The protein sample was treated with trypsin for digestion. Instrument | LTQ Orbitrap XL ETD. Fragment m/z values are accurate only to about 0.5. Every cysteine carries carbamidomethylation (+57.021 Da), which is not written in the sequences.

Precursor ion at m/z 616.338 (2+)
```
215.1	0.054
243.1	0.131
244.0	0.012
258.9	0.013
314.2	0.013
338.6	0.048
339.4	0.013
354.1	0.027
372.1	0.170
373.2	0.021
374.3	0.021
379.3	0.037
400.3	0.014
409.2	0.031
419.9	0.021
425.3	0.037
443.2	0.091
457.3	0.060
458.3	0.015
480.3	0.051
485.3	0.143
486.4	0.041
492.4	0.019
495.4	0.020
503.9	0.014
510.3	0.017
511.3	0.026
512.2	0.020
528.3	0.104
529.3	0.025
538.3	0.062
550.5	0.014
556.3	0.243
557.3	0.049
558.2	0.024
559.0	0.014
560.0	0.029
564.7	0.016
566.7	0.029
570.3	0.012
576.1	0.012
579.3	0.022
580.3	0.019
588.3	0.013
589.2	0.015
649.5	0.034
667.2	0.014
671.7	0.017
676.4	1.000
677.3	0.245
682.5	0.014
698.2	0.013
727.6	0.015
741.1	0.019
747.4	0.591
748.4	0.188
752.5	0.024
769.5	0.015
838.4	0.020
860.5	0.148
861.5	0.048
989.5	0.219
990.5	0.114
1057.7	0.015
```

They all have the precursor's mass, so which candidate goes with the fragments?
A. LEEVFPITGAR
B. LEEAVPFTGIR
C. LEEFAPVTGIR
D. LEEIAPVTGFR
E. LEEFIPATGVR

The peptide is LEEIAPVTGFR (D).

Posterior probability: 0.99
Matched peaks:
ion	m/z
a2	215.1
b2	243.1
b3-H2O	354.1
b3	372.1
b3 isotope	373.2
y7++	374.3
y3	379.3
a4	457.3
y4	480.3
b4	485.3
b4 isotope	486.4
y9++	495.4
a5	528.3
b5-H2O	538.3
b5	556.3
b5 isotope	557.3
y10++	560.0
y5	579.3
y6	676.4
y6 isotope	677.3
y7	747.4
y7 isotope	748.4
b7	752.5
y8	860.5
y8 isotope	861.5
y9	989.5
y9 isotope	990.5